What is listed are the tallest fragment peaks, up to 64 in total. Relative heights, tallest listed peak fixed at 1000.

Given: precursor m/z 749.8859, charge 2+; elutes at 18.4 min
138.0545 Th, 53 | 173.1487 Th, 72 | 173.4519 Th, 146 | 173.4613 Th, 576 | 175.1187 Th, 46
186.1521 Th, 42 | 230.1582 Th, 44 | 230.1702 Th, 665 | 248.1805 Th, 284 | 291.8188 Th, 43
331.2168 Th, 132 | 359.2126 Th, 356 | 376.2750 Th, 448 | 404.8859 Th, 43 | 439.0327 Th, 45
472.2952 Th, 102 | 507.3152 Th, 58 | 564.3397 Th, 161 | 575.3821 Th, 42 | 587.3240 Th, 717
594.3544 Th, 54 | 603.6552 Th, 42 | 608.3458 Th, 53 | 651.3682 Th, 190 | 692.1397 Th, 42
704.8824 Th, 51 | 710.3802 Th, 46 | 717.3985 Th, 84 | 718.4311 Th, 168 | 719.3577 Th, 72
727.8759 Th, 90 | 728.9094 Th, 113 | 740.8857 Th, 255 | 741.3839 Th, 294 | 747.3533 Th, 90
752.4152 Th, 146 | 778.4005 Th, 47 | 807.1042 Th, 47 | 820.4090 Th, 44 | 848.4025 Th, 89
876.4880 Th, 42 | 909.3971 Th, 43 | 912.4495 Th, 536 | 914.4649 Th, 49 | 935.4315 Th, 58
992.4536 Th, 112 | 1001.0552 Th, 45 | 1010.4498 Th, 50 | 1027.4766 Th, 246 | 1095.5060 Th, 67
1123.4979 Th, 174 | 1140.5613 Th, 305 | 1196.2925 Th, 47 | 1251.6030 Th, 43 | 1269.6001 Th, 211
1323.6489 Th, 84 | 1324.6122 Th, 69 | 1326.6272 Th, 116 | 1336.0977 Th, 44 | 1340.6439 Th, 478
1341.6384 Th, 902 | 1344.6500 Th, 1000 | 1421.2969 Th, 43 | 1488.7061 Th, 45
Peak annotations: 376.2750 [y1 +K[+229.1629]], 507.3152 [y2 +M], 564.3397 [y3 +G], 651.3682 [y4 +S], 752.4152 [y5 +T], 912.4495 [y6 +C[+57.0215]], 1027.4766 [y7 +D], 1140.5613 [y8 +L], 359.2126 [b1 +[+229.1629]-E], 472.2952 [b2 +L], 587.3240 [b3 +D], 747.3533 [b4 +C[+57.0215]], 848.4025 [b5 +T], 935.4315 [b6 +S], 992.4536 [b7 +G], 1123.4979 [b8 +M], 1010.4498 [y7-NH3], 331.2168 [a1], 719.3577 [a4], 820.4090 [a5], 1095.5060 [a8], 740.8857 [precursor-H2O(2+)], 230.1702 [cleaved tag], 741.3839 [precursor-H2O(2+) M+1]
ID: [+229.1629]-ELDC[+57.0215]TSGMK[+229.1629]
Estimated confidence: confident, 99%
Other candidates: -
Modifications: a TMT 6/10/11-plex tag on the N-terminus, carbamidomethylation on C4 and a TMT 6/10/11-plex tag on K9; Calculated monoisotopic mass: 1497.7573 Da; Precursor error: -0.0 ppm; Cleavages seen: 8 of 8; Protein: A-kinase anchor protein 4 (AKAP4, Q5JQC9); Residues: 682-690; Neutral mass: 1497.757 Da; Peptide ends: one end was not made by the enzyme

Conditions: The sample material stems from Homo sapiens. The sample: material: sperm from semen; clinical group: normal. The proteins had been digested by trypsin. The spectra come from Orbitrap Fusion, and fragmentation was by HCD.